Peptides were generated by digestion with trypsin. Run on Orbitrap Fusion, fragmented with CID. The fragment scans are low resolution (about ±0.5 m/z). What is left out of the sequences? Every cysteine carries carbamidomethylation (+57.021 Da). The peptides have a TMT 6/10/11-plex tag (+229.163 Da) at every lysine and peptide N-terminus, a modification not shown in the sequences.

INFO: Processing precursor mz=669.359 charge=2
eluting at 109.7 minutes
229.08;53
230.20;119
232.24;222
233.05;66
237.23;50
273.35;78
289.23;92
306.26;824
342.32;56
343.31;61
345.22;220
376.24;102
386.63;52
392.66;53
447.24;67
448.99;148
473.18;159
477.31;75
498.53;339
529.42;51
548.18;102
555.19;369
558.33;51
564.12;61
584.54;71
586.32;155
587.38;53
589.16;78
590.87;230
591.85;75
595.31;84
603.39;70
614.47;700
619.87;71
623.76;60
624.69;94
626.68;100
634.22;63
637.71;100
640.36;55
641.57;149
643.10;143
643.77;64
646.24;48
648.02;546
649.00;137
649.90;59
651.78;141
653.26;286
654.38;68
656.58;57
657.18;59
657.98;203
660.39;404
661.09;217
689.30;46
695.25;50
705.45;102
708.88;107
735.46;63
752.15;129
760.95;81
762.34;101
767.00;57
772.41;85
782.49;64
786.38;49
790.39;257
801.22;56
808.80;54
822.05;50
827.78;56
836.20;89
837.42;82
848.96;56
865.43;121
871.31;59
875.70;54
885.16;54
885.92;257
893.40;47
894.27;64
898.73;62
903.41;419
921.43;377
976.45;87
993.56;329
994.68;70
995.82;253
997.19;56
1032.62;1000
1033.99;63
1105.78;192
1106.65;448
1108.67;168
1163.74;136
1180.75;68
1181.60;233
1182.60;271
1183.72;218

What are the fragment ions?
y2 306.26, y4 548.18, y5 695.25, y7 865.43, y8 993.56, b1 345.22, b2 473.18, b3 586.32, b5 790.39, b6 903.41, b7 1032.62, b8 1163.74, y2-NH3 289.23, y6-NH3 735.46, y8-NH3 976.45, b5-H2O 772.41, a3 558.33, prec-H2O++ 660.39, b3 13C 587.38, y8 13C 994.68

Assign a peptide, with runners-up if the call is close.
DQIGFLEMR
Estimated probability: 0.99
Competing matches: none